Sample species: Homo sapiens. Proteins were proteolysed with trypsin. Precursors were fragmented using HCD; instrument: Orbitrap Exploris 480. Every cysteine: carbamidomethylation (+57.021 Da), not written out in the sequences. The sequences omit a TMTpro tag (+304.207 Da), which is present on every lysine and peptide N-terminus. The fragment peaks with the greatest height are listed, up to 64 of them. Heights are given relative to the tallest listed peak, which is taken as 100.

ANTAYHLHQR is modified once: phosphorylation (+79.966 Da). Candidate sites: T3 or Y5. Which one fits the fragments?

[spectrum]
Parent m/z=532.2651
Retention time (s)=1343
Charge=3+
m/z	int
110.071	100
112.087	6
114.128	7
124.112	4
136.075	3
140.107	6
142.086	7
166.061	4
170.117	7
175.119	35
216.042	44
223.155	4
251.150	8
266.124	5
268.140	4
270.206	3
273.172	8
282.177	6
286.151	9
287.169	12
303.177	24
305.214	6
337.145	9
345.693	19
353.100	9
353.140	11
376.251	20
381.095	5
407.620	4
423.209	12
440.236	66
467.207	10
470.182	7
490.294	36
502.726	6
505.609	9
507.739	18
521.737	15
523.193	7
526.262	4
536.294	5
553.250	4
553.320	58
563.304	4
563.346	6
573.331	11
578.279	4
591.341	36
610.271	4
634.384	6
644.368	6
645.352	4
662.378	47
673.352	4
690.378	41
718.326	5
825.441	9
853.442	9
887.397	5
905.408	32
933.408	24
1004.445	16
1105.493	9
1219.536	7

The modification resides on Y5; written in full, ANTAY[Phospho]HLHQR. Checked against b3 at 591.341, b4 at 662.378 and y6 at 933.408: Y5 fits, no fit for T3.

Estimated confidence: 0.99
Peak identities: H immonium (110.071) | R-NH3 immonium (112.087) | Y immonium (136.075) | y1 (175.119) | Y(ph) immonium (216.042) | internal HL-CO (223.155) | internal HL (251.150) | internal HQ (266.124) | y2-NH3 (286.151) | y2 (303.177) | tag ion (305.214) | y5^2+ (345.693) | internal Y[Phospho]H-CO (353.100) | b1 (376.251) | internal Y[Phospho]H (381.095) | y3-NH3 (423.209) | y3 (440.236) | y6^2+ (467.207) | b2 (490.294) | y7^2+ (502.726) | b6^2+ (521.737) | parent-H2O^3+ (526.262) | y4-NH3 (536.294) | y8^2+ (553.250) | y4 (553.320) | a3 (563.346) | b3-H2O (573.331) | b7^2+ (578.279) | b3 (591.341) | y9^2+ (610.271) | a4 (634.384) | b4-H2O (644.368) | b4-NH3 (645.352) | b4 (662.378) | y5-NH3 (673.352) | y5 (690.378) | b5-H2O (887.397) | b5 (905.408) | y6 (933.408) | y7 (1004.445) | y8 (1105.493) | y9 (1219.536)